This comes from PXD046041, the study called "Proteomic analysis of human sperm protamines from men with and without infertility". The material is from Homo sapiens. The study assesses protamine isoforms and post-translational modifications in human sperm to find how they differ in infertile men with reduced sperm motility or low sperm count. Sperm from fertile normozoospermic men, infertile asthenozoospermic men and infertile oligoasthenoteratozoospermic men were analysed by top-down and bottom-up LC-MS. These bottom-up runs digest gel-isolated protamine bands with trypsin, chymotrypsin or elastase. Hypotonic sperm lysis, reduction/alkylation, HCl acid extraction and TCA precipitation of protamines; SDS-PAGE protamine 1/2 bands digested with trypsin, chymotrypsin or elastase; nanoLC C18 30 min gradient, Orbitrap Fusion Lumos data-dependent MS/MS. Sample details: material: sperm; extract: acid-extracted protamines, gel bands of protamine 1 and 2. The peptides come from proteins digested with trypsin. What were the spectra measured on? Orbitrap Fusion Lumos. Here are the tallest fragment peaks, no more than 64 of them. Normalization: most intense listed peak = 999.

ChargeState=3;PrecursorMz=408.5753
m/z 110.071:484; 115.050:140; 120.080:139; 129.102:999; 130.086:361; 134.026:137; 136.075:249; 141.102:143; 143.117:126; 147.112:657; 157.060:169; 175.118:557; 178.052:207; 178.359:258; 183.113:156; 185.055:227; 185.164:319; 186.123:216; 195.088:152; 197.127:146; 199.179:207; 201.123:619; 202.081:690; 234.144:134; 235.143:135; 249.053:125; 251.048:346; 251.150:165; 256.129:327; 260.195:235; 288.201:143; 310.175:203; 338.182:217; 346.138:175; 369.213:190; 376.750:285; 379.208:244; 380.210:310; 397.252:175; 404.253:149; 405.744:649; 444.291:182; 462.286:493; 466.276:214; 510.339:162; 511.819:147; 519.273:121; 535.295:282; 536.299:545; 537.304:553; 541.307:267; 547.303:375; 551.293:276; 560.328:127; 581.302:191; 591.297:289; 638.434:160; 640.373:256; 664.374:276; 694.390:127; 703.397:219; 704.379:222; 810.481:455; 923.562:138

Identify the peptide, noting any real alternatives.
SNVLGDKLHIK (very strong)

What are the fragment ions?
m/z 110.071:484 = imm. H; 115.050:140 = none; 120.080:139 = none; 129.102:999 = y1-H2O; 130.086:361 = y1-NH3; 134.026:137 = none; 136.075:249 = none; 141.102:143 = none; 143.117:126 = none; 147.112:657 = y1; 157.060:169 = none; 175.118:557 = none; 178.052:207 = none; 178.359:258 = none; 183.113:156 = none; 185.055:227 = b2-NH3; 185.164:319 = none; 186.123:216 = none; 195.088:152 = none; 197.127:146 = none; 199.179:207 = none; 201.123:619 = none; 202.081:690 = b2; 234.144:134 = none; 235.143:135 = none; 249.053:125 = none; 251.048:346 = none; 251.150:165 = none; 256.129:327 = none; 260.195:235 = y2; 288.201:143 = none; 310.175:203 = none; 338.182:217 = none; 346.138:175 = none; 369.213:190 = none; 376.750:285 = none; 379.208:244 = none; 380.210:310 = none; 397.252:175 = y3; 404.253:149 = none; 405.744:649 = y7++; 444.291:182 = none; 462.286:493 = y8++; 466.276:214 = none; 510.339:162 = y4; 511.819:147 = y9++; 519.273:121 = none; 535.295:282 = none; 536.299:545 = none; 537.304:553 = none; 541.307:267 = none; 547.303:375 = none; 551.293:276 = none; 560.328:127 = y10-NH3++; 581.302:191 = none; 591.297:289 = none; 638.434:160 = y5; 640.373:256 = none; 664.374:276 = none; 694.390:127 = none; 703.397:219 = none; 704.379:222 = none; 810.481:455 = y7; 923.562:138 = y8

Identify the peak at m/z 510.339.
The peak at m/z 510.339 is assigned to y4, which represents the last 4 residues (LHIK), charge 1+.

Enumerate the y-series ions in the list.
y1, y2, y3, y4, y5, y7, y8 and y9.

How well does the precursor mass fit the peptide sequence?
The calculated value is m/z 408.5751, and the resulting error is +0.6 ppm.